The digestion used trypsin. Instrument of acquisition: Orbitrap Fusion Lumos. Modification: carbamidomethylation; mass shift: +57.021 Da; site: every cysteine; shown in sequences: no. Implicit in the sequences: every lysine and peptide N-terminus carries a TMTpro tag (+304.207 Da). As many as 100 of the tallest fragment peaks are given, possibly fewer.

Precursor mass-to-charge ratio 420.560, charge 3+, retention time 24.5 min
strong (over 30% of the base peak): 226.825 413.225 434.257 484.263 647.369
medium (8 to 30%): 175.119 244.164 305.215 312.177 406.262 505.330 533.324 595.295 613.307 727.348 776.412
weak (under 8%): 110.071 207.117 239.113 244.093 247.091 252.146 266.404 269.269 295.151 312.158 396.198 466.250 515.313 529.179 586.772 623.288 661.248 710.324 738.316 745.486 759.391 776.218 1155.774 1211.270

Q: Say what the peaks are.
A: {"y1 +R": 175.12, "y2 +H": 312.18, "y3 +T": 413.23, "y3(2+)": 207.12, "y4 +A": 484.26, "y5 +E": 613.31, "y6 +N": 727.35, "b1 +E": 434.26, "b2 +V": 533.32, "b3 +N": 647.37, "b4 +E": 776.41, "y2-NH3": 295.15, "y3-NH3": 396.20, "y4-H2O": 466.25, "y5-H2O": 595.30, "y6-NH3": 710.32, "b2-H2O": 515.31, "b4-NH3": 759.39, "a1": 406.26, "a2": 505.33, "int TH": 239.11, "int NE": 244.09, "Imm-H": 110.07, "tag ion": 305.22}

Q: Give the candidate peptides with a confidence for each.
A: EVNEATHR
Confidence: confident

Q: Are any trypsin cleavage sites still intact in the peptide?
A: None were missed.